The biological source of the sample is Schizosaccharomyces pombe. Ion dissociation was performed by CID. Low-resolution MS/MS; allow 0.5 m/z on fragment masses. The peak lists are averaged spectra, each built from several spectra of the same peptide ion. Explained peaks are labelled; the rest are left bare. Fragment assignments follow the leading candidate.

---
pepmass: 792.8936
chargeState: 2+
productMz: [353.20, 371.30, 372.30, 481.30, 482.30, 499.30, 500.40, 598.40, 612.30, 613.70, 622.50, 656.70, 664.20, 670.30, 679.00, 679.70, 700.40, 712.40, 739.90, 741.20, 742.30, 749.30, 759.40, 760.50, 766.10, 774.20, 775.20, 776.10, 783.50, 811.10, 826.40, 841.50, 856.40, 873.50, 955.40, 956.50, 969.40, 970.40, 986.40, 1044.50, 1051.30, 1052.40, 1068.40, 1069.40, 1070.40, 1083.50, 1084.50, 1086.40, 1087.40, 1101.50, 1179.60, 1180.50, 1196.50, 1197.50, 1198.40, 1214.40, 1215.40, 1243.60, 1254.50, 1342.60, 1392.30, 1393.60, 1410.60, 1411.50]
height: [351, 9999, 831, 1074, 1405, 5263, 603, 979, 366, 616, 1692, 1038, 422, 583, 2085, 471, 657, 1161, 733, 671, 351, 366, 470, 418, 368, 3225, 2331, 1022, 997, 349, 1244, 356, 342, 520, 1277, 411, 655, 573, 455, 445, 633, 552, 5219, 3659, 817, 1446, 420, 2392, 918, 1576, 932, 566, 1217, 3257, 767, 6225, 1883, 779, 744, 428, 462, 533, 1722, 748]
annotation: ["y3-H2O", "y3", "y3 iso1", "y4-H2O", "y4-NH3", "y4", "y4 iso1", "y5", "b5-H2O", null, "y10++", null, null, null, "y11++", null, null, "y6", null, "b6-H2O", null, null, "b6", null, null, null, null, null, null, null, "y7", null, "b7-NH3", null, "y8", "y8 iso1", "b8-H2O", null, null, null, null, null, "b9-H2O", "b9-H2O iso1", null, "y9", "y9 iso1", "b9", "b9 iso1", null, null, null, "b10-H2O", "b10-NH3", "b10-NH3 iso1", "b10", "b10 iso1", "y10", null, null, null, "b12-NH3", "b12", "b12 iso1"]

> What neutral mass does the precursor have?
The m/z less the proton mass (1.00728), all multiplied by 2, is 1583.773 Da.

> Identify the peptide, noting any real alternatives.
{"EVLC[Carbamidomethyl]QENNVQPVR": "firm, 99%"}

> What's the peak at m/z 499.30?
The ion at m/z 499.30 is y4, corresponding to the last 4 residues (QPVR), charge 1+.